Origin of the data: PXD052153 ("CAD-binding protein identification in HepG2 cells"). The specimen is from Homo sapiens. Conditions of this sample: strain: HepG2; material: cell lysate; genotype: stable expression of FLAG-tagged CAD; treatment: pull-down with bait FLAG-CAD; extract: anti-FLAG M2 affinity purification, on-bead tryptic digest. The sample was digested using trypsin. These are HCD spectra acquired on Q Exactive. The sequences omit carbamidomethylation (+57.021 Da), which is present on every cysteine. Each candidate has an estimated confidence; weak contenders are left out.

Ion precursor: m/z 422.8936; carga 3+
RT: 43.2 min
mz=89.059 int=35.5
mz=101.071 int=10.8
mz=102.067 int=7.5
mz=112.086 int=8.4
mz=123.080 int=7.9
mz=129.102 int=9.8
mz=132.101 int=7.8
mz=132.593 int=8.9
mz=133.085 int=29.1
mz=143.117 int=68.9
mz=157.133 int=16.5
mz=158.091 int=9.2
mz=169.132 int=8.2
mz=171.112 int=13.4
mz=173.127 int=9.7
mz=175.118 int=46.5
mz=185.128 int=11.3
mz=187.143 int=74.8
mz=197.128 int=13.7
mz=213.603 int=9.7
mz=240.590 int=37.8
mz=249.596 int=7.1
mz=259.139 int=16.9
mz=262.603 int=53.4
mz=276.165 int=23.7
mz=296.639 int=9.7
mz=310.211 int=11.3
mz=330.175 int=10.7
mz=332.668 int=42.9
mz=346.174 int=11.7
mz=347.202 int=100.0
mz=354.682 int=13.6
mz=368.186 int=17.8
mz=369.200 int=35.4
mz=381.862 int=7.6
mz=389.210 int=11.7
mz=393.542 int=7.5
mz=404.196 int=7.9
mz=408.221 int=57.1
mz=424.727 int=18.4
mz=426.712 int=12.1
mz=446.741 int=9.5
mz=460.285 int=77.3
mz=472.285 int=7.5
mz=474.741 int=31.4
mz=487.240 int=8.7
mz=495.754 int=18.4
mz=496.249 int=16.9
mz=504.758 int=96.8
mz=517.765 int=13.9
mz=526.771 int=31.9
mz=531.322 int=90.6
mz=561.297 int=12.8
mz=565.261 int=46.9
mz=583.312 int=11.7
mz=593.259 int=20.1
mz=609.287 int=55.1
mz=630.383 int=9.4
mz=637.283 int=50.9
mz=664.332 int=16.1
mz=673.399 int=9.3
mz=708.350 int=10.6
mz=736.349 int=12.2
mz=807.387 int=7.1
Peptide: TLGVDLVALATR, carrying a calcium ion in place of two protons (+37.947 Da) at an undetermined site - 90%
Fragment assignments: 112.086 (immonium R-NH3); 158.091 (y1-NH3+); 175.118 (y1+); 187.143 (a2+); 197.128 (b2-H2O+); 259.139 (y2-NH3+); 276.165 (y2+); 330.175 (y3-NH3+); 347.202 (y3+); 389.210 (y11+++); 460.285 (y4+); 517.765 (y10-H2O++); 526.771 (y10++); 531.322 (y5+); 583.312 (y11++); 609.287 (a6+); 637.283 (b6+); 736.349 (b7+); 807.387 (b8+)